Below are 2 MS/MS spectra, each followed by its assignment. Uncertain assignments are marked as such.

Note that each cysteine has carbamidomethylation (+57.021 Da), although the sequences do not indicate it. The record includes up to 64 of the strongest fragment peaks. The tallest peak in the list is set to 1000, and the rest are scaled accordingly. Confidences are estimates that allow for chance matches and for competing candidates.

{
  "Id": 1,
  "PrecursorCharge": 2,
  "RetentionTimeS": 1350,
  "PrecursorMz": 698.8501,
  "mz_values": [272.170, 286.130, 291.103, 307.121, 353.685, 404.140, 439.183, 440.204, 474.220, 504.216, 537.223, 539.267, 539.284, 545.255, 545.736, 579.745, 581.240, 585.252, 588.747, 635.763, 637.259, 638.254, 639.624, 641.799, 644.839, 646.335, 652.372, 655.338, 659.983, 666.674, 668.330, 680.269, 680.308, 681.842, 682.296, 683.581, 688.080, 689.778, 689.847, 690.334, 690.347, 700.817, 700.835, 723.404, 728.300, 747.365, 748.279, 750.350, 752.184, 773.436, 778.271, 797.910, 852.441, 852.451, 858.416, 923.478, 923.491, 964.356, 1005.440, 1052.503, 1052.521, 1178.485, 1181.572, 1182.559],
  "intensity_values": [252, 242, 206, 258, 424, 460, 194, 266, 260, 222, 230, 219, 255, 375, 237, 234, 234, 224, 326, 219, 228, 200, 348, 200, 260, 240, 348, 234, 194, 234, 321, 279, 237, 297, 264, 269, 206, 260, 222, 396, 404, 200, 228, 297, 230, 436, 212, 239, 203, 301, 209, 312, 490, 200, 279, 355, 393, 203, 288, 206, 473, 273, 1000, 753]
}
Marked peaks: -
Assignment: unidentified

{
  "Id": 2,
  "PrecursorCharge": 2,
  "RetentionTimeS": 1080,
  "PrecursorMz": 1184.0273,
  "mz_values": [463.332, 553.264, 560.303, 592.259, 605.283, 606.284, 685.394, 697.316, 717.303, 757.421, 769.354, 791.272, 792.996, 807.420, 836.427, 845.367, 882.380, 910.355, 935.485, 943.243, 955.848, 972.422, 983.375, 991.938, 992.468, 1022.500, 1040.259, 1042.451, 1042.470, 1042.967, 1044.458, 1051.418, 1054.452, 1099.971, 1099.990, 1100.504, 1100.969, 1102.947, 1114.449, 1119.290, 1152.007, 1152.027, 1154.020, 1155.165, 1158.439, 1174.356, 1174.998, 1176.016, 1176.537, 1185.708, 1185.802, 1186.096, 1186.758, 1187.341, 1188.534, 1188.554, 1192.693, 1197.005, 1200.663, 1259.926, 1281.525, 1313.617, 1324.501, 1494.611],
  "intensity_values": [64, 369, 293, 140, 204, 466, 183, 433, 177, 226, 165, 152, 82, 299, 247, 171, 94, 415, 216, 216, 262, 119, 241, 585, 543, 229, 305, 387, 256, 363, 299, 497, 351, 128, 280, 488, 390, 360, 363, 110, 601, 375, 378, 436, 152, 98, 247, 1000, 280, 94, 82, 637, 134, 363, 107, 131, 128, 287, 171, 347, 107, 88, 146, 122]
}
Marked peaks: y8 (807.420); y9 +Q (935.485); y10 +S (1022.500); y13 +GSM(ox) (1313.617); y21++ (991.938); y22++ +T (1042.470); y23++ +N(deam) (1099.971); b6 (553.264); b8 +SG (697.316); b10 +AN (882.380); b12 +GD (1054.452); y6-H2O (560.303); p-CH4SO++ (1152.027); p-H2O++ (1174.998); y22++ 13C (1042.967)
Assignment: APN(deam)TPASGANGDGSM(ox)SQTQSGSTVK (confidence 85%)
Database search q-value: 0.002; Residues whose order the peaks leave open: A1-P2, P5-A6, S7-G8, A9-N10, G11-D12, G13-M15, T18-K25

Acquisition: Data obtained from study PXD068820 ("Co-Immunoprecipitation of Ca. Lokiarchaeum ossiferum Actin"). Biological source: Candidatus Lokiarchaeum ossiferum. The study asks which proteins interact with the archaeal actin homologue (Lokiactin) in the Asgard archaeon Candidatus Lokiarchaeum ossiferum, as part of work on actin-dependent protrusion dynamics and crawling motility. Formaldehyde-crosslinked enrichment cultures were lysed, and Lokiactin complexes were immunoprecipitated with an anti-Lokiactin antibody, with IgG beads as the negative control, in replicate pull-downs. Digest: trypsin. The peptides were measured on timsTOF HT.